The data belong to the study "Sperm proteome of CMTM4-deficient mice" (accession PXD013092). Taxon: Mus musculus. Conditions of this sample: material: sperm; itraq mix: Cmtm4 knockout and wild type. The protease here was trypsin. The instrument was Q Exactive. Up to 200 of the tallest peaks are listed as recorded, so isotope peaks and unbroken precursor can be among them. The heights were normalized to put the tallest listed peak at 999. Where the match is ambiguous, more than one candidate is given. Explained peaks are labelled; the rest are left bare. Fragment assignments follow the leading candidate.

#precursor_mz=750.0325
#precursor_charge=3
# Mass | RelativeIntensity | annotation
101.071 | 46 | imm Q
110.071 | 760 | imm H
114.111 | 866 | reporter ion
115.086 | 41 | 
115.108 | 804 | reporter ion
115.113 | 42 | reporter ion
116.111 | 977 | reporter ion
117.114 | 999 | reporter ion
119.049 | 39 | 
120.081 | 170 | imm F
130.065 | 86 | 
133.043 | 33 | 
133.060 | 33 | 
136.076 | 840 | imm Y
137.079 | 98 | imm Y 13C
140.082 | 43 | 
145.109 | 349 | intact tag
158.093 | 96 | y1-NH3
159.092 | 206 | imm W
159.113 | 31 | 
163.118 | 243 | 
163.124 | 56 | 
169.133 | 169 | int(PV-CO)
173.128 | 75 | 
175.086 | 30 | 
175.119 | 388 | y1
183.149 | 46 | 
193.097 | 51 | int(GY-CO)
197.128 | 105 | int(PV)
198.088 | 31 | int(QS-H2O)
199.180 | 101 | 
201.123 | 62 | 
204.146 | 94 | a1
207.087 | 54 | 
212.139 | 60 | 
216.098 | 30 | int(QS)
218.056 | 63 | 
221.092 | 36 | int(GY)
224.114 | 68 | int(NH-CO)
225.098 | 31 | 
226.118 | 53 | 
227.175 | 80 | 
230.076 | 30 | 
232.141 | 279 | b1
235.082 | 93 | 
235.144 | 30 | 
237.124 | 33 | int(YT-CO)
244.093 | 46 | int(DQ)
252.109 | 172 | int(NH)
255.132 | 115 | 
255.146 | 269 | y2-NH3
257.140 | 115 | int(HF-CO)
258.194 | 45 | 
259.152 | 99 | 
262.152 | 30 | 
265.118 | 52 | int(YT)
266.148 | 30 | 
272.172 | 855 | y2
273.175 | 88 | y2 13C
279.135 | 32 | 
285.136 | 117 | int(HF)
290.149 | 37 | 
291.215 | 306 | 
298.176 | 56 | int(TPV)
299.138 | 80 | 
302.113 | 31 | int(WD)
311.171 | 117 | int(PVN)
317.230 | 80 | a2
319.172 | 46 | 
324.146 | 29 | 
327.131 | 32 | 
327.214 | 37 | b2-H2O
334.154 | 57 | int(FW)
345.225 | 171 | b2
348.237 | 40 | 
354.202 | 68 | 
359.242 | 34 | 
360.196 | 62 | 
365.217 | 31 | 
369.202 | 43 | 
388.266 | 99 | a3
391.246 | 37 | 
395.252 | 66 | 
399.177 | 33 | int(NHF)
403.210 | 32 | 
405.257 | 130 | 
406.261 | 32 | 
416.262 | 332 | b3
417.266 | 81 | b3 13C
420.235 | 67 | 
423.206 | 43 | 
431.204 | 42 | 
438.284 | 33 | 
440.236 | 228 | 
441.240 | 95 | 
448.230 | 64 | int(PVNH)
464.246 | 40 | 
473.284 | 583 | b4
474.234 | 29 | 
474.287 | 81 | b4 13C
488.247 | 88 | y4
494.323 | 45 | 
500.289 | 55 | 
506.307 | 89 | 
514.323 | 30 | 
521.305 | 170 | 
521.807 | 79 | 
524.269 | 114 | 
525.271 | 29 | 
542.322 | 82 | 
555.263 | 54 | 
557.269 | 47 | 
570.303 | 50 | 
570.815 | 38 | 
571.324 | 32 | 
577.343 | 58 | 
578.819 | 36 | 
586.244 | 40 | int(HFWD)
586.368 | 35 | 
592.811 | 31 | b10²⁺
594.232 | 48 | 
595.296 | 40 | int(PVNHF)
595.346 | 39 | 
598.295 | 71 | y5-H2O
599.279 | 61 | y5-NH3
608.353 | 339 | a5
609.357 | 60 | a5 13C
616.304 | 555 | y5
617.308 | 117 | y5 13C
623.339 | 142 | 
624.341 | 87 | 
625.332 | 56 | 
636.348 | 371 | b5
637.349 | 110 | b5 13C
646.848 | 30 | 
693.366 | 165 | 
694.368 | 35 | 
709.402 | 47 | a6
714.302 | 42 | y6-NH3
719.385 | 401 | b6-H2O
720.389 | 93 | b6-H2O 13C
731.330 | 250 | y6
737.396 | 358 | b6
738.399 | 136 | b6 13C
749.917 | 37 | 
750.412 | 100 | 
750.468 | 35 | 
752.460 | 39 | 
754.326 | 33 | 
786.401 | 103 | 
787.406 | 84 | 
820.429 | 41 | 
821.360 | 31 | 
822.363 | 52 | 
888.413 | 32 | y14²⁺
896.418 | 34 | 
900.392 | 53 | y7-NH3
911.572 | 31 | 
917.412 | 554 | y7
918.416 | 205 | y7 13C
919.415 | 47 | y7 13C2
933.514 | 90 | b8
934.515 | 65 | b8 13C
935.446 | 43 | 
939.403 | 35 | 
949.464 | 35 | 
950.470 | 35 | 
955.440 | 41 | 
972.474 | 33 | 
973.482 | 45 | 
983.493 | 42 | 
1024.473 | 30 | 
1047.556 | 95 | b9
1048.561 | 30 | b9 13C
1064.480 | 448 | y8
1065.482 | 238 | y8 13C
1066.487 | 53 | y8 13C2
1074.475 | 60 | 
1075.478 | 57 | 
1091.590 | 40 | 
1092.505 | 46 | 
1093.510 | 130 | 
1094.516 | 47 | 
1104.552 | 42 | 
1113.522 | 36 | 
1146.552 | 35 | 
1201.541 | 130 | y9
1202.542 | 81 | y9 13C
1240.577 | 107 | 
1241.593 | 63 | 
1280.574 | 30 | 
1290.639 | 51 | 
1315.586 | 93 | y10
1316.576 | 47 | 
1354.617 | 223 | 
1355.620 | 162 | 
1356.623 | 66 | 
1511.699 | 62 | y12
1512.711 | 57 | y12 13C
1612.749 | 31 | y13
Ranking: {"(+144.10)-SLAGYTPVNHFWDQSEPR": "very high, 99%"}
Elemental formula: C99[13C]3H146N27[15N]O30
Theoretical neutral mass: 2247.0831 Da
Explained intensity: 70%
Bond coverage: 15 of 17
Taxon: Mus musculus
Observed mass: 2247.076 Da
Residues whose order the peaks leave open: P7-V8, S15-E16